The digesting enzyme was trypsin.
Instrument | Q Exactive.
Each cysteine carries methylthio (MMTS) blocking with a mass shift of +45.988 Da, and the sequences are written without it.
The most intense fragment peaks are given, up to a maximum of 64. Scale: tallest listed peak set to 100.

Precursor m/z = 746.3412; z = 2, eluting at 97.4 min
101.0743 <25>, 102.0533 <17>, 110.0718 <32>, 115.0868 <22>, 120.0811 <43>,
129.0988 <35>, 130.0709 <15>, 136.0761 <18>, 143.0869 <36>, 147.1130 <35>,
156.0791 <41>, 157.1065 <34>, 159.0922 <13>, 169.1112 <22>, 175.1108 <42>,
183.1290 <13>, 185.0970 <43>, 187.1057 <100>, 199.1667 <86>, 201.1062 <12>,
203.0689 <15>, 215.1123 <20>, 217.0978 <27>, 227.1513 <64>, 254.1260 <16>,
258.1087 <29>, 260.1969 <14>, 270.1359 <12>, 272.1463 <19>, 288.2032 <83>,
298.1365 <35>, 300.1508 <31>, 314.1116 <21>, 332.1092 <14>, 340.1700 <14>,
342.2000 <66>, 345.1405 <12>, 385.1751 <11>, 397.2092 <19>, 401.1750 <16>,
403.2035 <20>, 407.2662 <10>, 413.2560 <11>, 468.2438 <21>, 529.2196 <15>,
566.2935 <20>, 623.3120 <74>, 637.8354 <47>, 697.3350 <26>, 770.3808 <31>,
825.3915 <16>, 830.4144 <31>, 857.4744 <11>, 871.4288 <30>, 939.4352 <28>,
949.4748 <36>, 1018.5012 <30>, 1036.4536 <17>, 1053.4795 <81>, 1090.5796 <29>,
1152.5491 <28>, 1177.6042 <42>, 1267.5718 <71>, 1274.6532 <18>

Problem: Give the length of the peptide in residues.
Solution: Residue count: 14.

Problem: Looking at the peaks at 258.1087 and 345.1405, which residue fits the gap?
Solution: The gap amounts to 87.0318; the matching residue is serine (S) at residue mass 87.0320.

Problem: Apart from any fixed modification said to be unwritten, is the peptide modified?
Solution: No reportable modification.

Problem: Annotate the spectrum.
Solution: 156.0791 [y(1) +H]; 623.3120 [y(6)]; 770.3808 [y(7) +F]; 871.4288 [y(8) +T]; 1018.5012 [y(9) +F]; 258.1087 [b(3) +AAD]; 345.1405 [b(4) +S]; 115.0868 [a(2)]; 110.0718 [immonium H]; 120.0811 [immonium F]

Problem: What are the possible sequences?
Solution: AADSEFTFPAEVAH
ID confidence: firm
Runners-up: nothing close

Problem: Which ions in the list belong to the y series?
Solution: y1, y6, y7, y8 and y9.

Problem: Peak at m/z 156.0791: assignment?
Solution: Assignment for m/z 156.0791: y(1), i.e. the last residue (H), charge 1+.